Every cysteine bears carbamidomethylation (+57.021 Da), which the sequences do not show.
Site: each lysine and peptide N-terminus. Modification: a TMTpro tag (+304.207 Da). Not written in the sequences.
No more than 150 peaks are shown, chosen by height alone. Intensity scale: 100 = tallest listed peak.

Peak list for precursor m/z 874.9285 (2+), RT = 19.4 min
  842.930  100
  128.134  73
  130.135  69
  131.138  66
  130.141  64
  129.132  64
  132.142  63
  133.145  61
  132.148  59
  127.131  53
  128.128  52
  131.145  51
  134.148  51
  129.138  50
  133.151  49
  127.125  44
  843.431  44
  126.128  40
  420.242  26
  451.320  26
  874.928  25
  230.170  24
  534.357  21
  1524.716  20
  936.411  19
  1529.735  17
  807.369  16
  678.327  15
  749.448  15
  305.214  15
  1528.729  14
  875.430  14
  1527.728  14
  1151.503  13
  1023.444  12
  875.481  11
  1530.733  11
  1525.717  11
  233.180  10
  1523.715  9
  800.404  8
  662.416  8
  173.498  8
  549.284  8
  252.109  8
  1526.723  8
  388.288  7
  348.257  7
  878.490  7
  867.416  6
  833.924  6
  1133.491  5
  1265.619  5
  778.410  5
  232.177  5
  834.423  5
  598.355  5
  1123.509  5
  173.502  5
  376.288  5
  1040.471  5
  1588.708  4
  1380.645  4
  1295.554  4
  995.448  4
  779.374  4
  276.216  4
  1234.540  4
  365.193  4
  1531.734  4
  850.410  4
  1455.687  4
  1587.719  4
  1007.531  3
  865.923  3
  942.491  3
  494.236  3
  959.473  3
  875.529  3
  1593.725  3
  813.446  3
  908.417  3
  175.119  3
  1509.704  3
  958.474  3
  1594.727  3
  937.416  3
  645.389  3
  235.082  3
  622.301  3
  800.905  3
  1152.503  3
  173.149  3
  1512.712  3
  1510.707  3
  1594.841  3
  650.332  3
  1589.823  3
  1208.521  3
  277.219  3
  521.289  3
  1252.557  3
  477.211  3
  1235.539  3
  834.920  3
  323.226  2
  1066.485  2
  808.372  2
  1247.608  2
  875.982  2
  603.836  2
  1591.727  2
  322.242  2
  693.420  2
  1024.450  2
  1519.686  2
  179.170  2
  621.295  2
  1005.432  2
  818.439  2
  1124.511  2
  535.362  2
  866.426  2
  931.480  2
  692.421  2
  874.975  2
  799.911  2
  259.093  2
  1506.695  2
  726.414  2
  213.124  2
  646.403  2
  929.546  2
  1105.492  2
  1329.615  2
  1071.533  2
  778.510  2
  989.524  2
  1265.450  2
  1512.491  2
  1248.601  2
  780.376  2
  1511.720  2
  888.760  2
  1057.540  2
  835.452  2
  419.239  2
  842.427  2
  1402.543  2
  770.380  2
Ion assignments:
- 451.320: y1 +K
- 598.355: y2 +M[+15.9949]
- 726.414: y3 +Q
- 813.446: y4 +S
- 942.491: y5 +E
- 1071.533: y6 +E
- 1329.615: y8 +EE
- 420.242: b1 +D
- 549.284: b2 +E
- 678.327: b3 +E
- 807.369: b4 +E
- 936.411: b5 +E
- 1023.444: b6 +S
- 1151.503: b7 +Q
- 534.357: y2-CH4SO
- 662.416: y3-CH4SO
- 749.448: y4-CH4SO
- 878.490: y5-CH4SO
- 1007.531: y6-CH4SO
- 1265.619: y8-CH4SO
- 1005.432: b6-H2O
- 1133.491: b7-H2O
- 1234.540: b8-CH4SO
- 521.289: a2
- 650.332: a3
- 779.374: a4
- 908.417: a5
- 995.448: a6
- 1123.509: a7
- 842.930: precursor-CH4SO++
- 865.923: precursor-H2O++
- 874.928: precursor++
- 305.214: whole tag
- 126.128: tag reporter
- 127.125: tag reporter
- 127.131: tag reporter
- 128.128: tag reporter
- 128.134: tag reporter
- 129.132: tag reporter
- 129.138: tag reporter
- 130.135: tag reporter
- 130.141: tag reporter
- 131.138: tag reporter
- 131.145: tag reporter
- 132.142: tag reporter
- 132.148: tag reporter
- 133.145: tag reporter
- 133.151: tag reporter
- 134.148: tag reporter
- 535.362: y2-CH4SO isotope
- 780.376: a4 isotope
- 808.372: b4 isotope
- 843.431: precursor-CH4SO++ isotope
- 866.426: precursor-H2O++ isotope
- 875.430: precursor++ isotope
- 937.416: b5 isotope
- 1024.450: b6 isotope
- 1124.511: a7 isotope
- 1152.503: b7 isotope
- 1235.539: b8-CH4SO isotope
Sequence: DEEEESQM[+15.9949]K (99%)
Calculated mass: 1747.8431 Da; Cleavages seen: 8 of 8; Protein: Drebrin (Dbn1, Q07266); Position in protein: 262-270; Neutral mass: 1747.842 Da

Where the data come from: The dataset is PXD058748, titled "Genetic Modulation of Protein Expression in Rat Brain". Material from Rattus norvegicus was analysed. Conditions of this sample: material: whole brain. The protease here was trypsin. Recorded with HCD fragmentation (instrument: Orbitrap Fusion).